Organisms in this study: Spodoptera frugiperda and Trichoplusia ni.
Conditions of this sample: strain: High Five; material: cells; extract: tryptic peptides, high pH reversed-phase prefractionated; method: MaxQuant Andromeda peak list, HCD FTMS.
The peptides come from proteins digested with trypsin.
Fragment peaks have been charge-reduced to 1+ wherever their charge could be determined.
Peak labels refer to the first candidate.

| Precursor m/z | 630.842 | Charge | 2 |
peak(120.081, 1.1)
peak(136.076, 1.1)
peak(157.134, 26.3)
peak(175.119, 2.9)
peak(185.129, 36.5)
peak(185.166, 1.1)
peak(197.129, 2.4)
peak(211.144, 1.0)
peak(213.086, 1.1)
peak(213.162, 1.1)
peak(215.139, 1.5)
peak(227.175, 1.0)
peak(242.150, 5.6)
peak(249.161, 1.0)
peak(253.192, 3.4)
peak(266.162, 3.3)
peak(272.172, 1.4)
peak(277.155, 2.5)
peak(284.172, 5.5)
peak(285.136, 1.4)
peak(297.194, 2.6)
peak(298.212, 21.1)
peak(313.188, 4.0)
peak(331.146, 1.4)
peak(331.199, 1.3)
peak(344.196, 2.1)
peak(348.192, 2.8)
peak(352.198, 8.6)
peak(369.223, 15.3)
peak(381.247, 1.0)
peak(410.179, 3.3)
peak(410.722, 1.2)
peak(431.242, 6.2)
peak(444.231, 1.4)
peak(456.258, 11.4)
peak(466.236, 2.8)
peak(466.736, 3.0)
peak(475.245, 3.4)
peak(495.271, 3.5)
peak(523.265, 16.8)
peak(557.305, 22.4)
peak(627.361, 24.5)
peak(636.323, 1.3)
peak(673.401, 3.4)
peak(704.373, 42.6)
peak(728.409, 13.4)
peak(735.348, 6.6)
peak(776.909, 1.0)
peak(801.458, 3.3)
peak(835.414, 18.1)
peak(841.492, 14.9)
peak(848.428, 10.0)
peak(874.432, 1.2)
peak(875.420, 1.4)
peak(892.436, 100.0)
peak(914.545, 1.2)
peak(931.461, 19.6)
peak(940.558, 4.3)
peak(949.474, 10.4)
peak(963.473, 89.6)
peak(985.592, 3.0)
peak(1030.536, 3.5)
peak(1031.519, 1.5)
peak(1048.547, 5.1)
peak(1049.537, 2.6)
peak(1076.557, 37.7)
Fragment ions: 892.436 (y(8)), 963.473 (y(9)), 1076.557 (y(10)), 185.129 (b(2)), 157.134 (a(2)), 298.212 (b(3)), 835.414 (y(7)), 369.223 (y(3)), 456.258 (y(4)), 352.198 (y(3)-NH3), 242.150 (internal LAG), 175.119 (y(1)), 272.172 (y(2)), 120.081 (imm. F), 227.175 (internal LL)
Sequences that fit:
- ALLAGMFTSPPR | 0.99
Chemical formula: C57H93N15O15S; Calculated mass: 1259.6696 Da; Explained intensity: 57%; Bonds covered: 8 of 11; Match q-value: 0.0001; Precursor neutral mass: 1259.669 Da; Order not shown by the fragments: A1-L2, M6-T8